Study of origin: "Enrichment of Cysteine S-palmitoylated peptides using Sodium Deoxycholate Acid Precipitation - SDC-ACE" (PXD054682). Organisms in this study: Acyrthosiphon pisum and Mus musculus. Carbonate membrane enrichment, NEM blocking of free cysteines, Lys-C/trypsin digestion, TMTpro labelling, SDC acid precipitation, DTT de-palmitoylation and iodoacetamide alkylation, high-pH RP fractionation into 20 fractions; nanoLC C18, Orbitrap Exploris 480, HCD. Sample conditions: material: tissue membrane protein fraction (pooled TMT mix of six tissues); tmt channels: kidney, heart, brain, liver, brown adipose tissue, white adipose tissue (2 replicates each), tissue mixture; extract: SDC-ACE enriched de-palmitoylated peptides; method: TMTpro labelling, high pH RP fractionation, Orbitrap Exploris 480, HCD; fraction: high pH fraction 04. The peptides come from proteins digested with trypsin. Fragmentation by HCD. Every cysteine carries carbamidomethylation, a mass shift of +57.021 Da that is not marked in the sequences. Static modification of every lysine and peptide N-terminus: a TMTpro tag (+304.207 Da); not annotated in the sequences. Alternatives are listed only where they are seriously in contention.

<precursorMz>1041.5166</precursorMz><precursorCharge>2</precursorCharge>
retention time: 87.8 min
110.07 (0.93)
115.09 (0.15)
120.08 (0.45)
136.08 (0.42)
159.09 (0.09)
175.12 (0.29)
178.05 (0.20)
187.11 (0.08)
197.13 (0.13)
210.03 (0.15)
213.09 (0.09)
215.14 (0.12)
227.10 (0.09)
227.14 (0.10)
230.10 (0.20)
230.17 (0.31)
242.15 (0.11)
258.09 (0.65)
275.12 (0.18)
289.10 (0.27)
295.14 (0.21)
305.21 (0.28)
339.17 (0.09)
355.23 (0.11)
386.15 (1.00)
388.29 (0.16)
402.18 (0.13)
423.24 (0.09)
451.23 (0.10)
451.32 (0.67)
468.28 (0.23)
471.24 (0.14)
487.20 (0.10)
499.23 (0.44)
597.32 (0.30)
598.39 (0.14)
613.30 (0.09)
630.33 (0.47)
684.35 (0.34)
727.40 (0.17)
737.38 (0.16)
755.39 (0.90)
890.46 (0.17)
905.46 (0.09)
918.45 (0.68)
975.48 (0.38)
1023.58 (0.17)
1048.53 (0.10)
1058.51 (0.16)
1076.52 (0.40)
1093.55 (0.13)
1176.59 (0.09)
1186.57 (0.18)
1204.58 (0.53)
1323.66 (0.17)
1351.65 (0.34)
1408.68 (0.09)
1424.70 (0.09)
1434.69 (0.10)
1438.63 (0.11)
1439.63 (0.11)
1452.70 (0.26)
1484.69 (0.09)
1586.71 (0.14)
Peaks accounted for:
| m/z | ion |
|---|---|
| 630.33 | y5 |
| 468.28 | b1 |
| 597.32 | b2 |
| 684.35 | b3 |
| 755.39 | b4 |
| 918.45 | b5 |
| 975.48 | b6 |
| 1076.52 | b7 |
| 1204.58 | b8 |
| 1351.65 | b9 |
| 1452.70 | b10 |
| 355.23 | y3-18 |
| 613.30 | y5-17 |
| 737.38 | b4-18 |
| 1058.51 | b7-18 |
| 1186.57 | b8-18 |
| 1434.69 | b10-18 |
| 727.40 | a4 |
| 890.46 | a5 |
| 1048.53 | a7 |
| 1176.59 | a8 |
| 1323.66 | a9 |
| 1424.70 | a10 |
| 230.10 | internal PC-28 |
| 242.15 | internal QL |
| 258.09 | internal PC |
| 289.10 | internal CQ |
| 386.15 | internal PCQ |
| 402.18 | internal CQL |
| 487.20 | internal TPCQ |
| 499.23 | internal PCQL |
| 120.08 | immonium F |
| 136.08 | immonium Y |
| 305.21 | cleaved tag |
Peptide matches:
  YESAYGTQFTPCQLL, probability 99%
PTMs: only the fixed ones; Intensity explained: 66%; Bonds covered: 10 of 14; Species: Mus musculus; Neutral mass: 2081.019 Da; Cleavage: one end was not made by the enzyme; Residues the ladder does not order: P11-L15